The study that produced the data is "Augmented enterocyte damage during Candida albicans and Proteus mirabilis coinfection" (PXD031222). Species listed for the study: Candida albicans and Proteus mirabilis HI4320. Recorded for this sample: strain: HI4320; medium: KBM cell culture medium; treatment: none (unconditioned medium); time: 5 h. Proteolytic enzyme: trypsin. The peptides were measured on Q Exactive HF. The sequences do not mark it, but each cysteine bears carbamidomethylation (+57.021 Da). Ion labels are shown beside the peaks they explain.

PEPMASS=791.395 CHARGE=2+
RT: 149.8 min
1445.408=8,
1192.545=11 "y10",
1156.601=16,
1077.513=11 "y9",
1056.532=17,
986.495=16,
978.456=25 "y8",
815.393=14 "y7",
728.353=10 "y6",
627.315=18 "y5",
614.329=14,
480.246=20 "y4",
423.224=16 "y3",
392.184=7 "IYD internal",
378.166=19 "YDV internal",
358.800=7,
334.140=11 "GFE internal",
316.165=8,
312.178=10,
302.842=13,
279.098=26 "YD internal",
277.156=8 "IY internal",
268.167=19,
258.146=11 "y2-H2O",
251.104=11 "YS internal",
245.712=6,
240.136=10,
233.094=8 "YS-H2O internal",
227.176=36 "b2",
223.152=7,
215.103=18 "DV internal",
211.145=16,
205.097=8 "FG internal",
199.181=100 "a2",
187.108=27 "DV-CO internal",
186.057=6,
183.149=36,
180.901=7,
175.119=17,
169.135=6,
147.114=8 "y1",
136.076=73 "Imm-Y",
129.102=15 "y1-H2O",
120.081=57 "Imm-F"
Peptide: LIYDVYSTFGFEK
Confidence: near certain, 99%
Monoisotopic mass: 1580.7763 Da
Share of listed intensity explained: 71%
Bonds covered: 10 of 12
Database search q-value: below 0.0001
Precursor neutral mass: 1580.775 Da
Order taken from the database: F11-E12